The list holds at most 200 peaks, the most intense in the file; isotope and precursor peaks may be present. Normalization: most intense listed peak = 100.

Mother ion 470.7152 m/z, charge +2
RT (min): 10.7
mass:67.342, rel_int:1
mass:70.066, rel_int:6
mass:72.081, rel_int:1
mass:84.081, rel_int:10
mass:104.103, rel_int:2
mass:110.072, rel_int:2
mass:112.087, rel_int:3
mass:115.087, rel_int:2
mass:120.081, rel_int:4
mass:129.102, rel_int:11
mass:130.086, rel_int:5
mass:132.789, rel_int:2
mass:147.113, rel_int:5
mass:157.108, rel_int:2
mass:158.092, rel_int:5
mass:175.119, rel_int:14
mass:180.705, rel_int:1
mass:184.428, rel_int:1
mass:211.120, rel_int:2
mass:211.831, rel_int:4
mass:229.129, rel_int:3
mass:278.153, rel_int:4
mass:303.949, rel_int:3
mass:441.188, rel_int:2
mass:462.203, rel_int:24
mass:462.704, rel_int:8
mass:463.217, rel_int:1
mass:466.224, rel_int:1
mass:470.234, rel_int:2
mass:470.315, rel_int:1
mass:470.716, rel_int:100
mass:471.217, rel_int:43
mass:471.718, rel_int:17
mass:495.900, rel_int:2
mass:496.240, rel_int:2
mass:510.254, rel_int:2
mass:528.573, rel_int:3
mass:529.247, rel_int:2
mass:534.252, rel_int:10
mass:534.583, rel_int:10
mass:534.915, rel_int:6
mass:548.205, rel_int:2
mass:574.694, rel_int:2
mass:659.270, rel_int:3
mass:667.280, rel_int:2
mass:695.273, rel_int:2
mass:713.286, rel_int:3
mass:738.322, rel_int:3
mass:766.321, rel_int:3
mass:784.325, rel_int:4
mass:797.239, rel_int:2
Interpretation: RAC(cam)C(cam)FAR
Conf.: 99%
Theoretical neutral mass: 939.4167 Da
Backbone bonds with an ion: 5 of 6
Protein: Sarcoplasmic/endoplasmic reticulum calcium ATPase 1 (Atp2a1, Q8R429)
Residues: 672-678
Precursor neutral mass: 939.416 Da
Residues the ladder does not order: none
Labelled peaks: 112.087 imm R-NH3 | 120.081 imm F | 157.108 y1-H2O | 158.092 y1-NH3 | 175.119 y1 | 211.120 b2-NH3 | 229.129 y2-NH3 | 462.203 parent-NH3(2+) | 462.704 parent-NH3(2+) iso1 | 470.716 parent(2+) | 471.217 parent(2+) iso1 | 471.718 parent(2+) iso2 | 548.205 b4 | 667.280 a5 | 695.273 b5 | 713.286 y5 | 738.322 a6 | 766.321 b6 | 784.325 y6

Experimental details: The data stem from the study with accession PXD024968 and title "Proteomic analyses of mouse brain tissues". The sample was prepared from Mus musculus. Digestion was done with trypsin. The instrument was Q Exactive HF, and the fragmentation method was HCD.